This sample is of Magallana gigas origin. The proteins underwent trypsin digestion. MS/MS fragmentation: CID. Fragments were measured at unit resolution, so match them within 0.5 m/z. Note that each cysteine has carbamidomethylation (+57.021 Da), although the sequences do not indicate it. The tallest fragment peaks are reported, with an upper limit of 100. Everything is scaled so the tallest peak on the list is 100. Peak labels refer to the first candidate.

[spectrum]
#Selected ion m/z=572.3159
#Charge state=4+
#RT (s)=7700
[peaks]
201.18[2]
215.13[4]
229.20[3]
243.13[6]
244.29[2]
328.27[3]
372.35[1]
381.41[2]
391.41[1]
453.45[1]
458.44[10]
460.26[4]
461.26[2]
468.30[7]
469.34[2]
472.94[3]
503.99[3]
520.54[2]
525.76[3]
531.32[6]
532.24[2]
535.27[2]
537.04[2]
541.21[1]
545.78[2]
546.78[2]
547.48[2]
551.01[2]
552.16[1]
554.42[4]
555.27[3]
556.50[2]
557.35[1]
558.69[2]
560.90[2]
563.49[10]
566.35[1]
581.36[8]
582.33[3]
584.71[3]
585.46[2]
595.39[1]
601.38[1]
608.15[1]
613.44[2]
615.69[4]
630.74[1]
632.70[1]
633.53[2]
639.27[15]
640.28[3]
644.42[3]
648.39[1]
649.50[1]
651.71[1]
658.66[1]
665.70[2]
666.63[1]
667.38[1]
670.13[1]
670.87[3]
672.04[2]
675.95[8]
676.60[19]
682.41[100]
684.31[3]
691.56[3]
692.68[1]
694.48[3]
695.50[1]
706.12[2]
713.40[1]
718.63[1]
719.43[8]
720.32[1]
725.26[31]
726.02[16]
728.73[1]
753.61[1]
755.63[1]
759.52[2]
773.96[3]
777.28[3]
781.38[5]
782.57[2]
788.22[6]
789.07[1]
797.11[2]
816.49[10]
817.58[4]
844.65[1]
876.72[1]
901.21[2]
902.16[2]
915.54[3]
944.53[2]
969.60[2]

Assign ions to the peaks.
  215.13 a_2
  243.13 b_2
  468.30 y_4
  469.34 y_4 isotope
  535.27 b_4
  563.49 y_5-18
  581.36 y_5
  582.33 y_5 isotope
  639.27 y_16^3
  682.41 y_17^3 or y_12-18^2
  691.56 y_12^2
  694.48 y_6
  695.50 y_6 isotope
  725.26 y_18^3
  777.28 b_6
  781.38 y_7
  782.57 y_7 isotope
  797.11 b_13^2

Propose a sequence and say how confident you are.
{"LEEYLEKPNLLYSLLSHPK": "99%"}

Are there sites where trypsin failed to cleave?
None present.

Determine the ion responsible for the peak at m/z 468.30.
The peak at m/z 468.30 is assigned to y_4, which represents the last 4 residues (SHPK), charge 1+.

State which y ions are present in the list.
y4, y5, y6, y7, y12, y16 and y18.